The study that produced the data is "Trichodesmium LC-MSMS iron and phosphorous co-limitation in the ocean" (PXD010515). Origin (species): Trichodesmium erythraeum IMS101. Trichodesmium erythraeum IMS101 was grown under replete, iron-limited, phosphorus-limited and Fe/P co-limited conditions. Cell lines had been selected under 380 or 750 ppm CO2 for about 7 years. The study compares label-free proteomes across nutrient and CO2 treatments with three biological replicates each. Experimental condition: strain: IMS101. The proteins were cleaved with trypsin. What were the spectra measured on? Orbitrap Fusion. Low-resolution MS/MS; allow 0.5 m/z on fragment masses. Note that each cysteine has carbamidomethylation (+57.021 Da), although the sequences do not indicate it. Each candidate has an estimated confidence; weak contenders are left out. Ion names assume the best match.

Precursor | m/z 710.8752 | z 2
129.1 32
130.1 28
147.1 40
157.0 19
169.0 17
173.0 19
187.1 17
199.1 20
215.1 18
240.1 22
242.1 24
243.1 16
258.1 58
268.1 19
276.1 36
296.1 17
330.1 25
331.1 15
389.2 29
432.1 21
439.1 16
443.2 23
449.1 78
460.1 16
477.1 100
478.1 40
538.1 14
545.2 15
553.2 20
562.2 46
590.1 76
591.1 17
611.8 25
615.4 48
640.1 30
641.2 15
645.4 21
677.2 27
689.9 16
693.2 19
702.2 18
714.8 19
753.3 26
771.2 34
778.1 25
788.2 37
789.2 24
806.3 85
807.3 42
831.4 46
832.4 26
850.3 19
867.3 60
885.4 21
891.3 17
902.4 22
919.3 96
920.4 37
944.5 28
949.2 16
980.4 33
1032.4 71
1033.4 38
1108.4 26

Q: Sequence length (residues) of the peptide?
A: Residue count: 12.

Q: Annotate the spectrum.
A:
129.1  y1-H2O+
147.1  y1+
276.1  y2+
389.2  y3+
449.1  a4+
460.1  b4-NH3+
477.1  b4+
478.1  b4+ iso1
562.2  a5+
590.1  b5+
591.1  b5+ iso1
615.4  y5+
677.2  b6+
788.2  b7-H2O+
806.3  b7+
807.3  b7+ iso1
831.4  y7+
832.4  y7+ iso1
902.4  b8-NH3+
919.3  b8+
920.4  b8+ iso1
944.5  y8+
1032.4  b9+
1033.4  b9+ iso1

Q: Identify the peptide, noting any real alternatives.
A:
1. [Gln->pyro-Glu]-QNNHISELLLEK - 99%

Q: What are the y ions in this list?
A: y1, y2, y3, y5, y7 and y8.

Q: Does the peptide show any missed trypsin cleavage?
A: No missed cleavages.

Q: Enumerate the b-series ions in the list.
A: b4, b5, b6, b7, b8 and b9.